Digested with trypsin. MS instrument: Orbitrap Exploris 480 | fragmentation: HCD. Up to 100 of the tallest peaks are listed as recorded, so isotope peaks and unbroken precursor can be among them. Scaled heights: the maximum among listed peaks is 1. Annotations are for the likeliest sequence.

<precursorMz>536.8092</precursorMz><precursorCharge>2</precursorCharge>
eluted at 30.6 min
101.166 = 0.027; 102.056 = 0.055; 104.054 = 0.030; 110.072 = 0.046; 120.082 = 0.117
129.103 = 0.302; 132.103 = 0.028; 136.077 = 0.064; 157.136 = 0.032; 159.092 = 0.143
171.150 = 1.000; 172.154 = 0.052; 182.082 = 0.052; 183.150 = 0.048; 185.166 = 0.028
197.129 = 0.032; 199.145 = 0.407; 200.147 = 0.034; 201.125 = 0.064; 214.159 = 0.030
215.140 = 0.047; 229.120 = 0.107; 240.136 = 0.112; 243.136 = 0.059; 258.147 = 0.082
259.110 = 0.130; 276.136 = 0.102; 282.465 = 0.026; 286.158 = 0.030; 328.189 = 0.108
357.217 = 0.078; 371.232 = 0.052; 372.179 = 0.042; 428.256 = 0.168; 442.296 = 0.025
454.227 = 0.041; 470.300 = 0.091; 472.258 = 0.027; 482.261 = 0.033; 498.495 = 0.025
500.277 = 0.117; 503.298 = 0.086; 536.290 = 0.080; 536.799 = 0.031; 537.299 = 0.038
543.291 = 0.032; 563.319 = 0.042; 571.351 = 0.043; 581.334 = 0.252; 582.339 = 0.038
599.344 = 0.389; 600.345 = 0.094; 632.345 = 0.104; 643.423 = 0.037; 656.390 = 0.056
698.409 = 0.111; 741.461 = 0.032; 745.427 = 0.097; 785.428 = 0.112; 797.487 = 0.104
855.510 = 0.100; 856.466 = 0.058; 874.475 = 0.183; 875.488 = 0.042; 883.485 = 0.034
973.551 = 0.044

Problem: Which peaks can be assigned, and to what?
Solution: 276.136 is y2 +WA; 503.298 is y4 +KV; 632.345 is y5 +E; 745.427 is y6 +L; 874.475 is y7 +E; 973.551 is y8 +V; 199.145 is b2 +VV; 328.189 is b3 +E; 698.409 is b6 +LEK; 797.487 is b7 +V; 856.466 is y7-H2O; 171.150 is a2; 201.125 is internal-VE-CO; 215.140 is internal-EL-CO; 229.120 is internal-VE; 240.136 is internal-EK-H2O; 243.136 is internal-EL; 258.147 is internal-EK; 286.158 is internal-VW; 357.217 is internal-EKV; 371.232 is internal-LEK; 372.179 is internal-ELE; 470.300 is internal-LEKV; 500.277 is internal-ELEK; 102.056 is immonium E; 159.092 is immonium W; 172.154 is a2+i; 200.147 is b2+i

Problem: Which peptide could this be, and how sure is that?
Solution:
* VVELEKVWA [99%]

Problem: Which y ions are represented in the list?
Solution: y2, y4, y5, y6, y7 and y8.

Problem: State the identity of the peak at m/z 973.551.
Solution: m/z 973.551 is due to y8, that is, the last 8 residues (VELEKVWA), charge 1+.

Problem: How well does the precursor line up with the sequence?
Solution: The calculated m/z comes out at 536.8055, for an error of +6.9 ppm.

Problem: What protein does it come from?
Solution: Endonuclease, Uma2 family (Restriction endonuclease fold) (SAMN02745219_02073, A0A1M6HPV7, Desulfofundulus thermosubterraneus), residues 179 to 187.